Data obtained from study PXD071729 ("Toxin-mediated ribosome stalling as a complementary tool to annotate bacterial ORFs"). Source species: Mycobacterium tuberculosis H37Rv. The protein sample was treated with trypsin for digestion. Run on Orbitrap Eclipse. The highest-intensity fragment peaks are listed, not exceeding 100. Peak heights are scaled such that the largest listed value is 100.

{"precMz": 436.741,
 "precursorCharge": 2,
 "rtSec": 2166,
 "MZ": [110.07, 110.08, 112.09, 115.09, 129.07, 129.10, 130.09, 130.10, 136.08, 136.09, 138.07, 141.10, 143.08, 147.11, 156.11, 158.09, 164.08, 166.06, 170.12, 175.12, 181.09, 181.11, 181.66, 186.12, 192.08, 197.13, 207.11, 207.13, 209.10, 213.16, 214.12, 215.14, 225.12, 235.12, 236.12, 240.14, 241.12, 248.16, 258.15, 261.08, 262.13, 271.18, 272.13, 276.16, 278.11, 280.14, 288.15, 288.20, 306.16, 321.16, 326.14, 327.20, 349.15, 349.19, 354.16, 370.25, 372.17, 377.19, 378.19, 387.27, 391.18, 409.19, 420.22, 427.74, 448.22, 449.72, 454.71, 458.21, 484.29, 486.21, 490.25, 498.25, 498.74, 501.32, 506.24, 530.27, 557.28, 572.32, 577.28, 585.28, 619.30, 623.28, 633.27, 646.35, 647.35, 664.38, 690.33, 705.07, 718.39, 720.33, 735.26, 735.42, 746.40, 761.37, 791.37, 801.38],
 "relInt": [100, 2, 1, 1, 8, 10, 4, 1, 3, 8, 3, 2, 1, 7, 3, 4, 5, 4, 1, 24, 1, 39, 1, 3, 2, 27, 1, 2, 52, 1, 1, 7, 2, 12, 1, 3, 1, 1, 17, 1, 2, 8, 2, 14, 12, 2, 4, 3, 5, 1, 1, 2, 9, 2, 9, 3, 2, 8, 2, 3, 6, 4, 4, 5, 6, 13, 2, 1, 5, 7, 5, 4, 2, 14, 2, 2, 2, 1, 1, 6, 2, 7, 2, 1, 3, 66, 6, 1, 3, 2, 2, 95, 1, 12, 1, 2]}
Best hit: HFSVNIR
Confidence: leaning
Lower-ranked matches: HFVSNIR (doubtful)
The peaks leave doubt about the order of one residue pair.
Fragment ions (first sequence): 110.07: H immonium, 112.09: R-NH3 immonium, 158.09: y1-NH3, 175.12: y1, 236.12: b4²⁺, 271.18: y2-NH3, 288.20: y2, 327.20: int(VNI), 354.16: b3-H2O, 372.17: b3, 427.74: parent-H2O²⁺, 448.22: int(FSVN), 484.29: y4-NH3, 501.32: y4, 557.28: a5, 585.28: b5, 718.39: y6-NH3, 735.42: y6
Looks chimeric with: EIAPHAAEVDEK [z=3] - 147.11: y1, 276.16: y2, 391.18: y3, 490.25: y4, 619.30: y5, 690.33: y6, 761.37: y7